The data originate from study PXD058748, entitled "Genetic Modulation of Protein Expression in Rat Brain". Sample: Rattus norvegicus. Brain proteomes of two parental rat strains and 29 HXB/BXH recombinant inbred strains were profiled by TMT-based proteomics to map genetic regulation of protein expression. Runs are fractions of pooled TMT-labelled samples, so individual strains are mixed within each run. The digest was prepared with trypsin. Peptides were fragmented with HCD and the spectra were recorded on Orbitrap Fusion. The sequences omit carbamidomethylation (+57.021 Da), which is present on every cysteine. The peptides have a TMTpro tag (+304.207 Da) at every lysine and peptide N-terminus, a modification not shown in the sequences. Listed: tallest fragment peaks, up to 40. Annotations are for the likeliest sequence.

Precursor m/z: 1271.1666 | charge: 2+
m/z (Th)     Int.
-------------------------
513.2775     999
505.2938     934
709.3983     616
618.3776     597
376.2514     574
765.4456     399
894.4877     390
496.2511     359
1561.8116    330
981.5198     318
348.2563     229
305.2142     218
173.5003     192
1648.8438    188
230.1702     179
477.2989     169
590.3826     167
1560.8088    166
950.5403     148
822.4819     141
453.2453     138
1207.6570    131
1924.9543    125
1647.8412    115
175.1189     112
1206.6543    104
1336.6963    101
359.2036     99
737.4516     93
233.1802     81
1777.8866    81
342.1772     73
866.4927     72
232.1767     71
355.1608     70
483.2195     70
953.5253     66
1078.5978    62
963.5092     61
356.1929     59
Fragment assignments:
- 175.1189: y1+ +R
- 359.2036: y3+ +PS
- 513.2775: y5+ +PG
- 709.3983: y7+ +PV
- 822.4819: y8+ +L
- 950.5403: y10+ +GA
- 1078.5978: y11+ +Q
- 1560.8088: y15+
- 1647.8412: y16+ +S
- 376.2514: b1+ +A
- 505.2938: b2+ +E
- 618.3776: b3+ +L
- 765.4456: b4+ +F
- 894.4877: b5+ +E
- 981.5198: b6+ +S
- 342.1772: y3-NH3+
- 496.2511: y5-NH3+
- 963.5092: b6-H2O+
- 348.2563: a1+
- 477.2989: a2+
- 590.3826: a3+
- 737.4516: a4+
- 866.4927: a5+
- 953.5253: a6+
- 355.1608: int(PQE)
- 483.2195: int(PQEQ)
- 305.2142: cleaved tag
- 1648.8438: y16+ 13C
Assignment: AELFESPQEQQGALPVPGPSR (0.99)
Molecular formula: C106[13C]7H178N28[15N]2O36
Calculated mass: 2540.3196 Da
Neutral mass: 2540.319 Da